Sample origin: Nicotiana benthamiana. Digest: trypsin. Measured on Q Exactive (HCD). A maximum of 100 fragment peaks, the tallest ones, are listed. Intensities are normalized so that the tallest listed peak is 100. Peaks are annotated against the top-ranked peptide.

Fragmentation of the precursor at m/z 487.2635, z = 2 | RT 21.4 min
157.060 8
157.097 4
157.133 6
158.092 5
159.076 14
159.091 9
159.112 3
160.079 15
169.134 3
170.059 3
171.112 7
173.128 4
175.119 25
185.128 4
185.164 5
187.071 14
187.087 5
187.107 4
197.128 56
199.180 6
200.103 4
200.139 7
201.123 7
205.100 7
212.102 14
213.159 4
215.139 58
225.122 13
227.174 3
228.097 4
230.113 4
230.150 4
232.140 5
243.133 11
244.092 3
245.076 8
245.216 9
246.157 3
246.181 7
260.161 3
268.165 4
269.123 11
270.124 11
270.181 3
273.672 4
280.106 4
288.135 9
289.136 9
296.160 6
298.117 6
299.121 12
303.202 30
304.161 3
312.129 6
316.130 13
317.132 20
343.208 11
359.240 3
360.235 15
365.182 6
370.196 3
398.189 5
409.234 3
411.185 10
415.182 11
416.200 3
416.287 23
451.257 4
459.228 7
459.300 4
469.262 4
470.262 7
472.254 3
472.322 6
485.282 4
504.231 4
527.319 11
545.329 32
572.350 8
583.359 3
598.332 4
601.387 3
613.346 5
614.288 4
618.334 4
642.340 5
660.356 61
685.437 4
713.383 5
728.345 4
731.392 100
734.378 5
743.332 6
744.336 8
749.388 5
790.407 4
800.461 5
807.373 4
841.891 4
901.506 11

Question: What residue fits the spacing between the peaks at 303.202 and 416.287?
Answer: The spacing of 113.085 matches leucine or isoleucine (L/I), whose residue mass is 113.084.

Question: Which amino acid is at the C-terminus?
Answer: Lysine, i.e. K.

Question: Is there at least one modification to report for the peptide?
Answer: Modifications to report: none.

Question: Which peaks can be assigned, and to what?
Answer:
* 246.18 = y2 +VK
* 303.20 = y3 +G
* 416.29 = y4 +L
* 545.33 = y5 +E
* 660.36 = y6 +D
* 731.39 = y7 +A
* 243.13 = b2 +EL
* 728.35 = b7
* 527.32 = y5-H2O
* 642.34 = y6-H2O
* 713.38 = y7-H2O
* 225.12 = b2-H2O
* 296.16 = b3-H2O
* 411.19 = b4-H2O
* 215.14 = a2
* 270.18 = internal LGV
* 415.18 = internal DELG

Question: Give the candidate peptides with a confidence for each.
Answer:
1. ELADELGVK [99%]

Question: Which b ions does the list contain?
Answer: b2 and b7.

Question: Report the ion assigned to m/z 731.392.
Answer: Ion: y7. m/z: 731.392. Corresponds to the last 7 residues (ADELGVK), charge 1+.

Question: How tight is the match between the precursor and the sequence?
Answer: Calculation gives m/z 487.2637, hence an error of -0.3 ppm.

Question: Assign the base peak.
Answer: The peak at m/z 731.392 is the ion y7, which here means the last 7 residues (ADELGVK), charge 1+.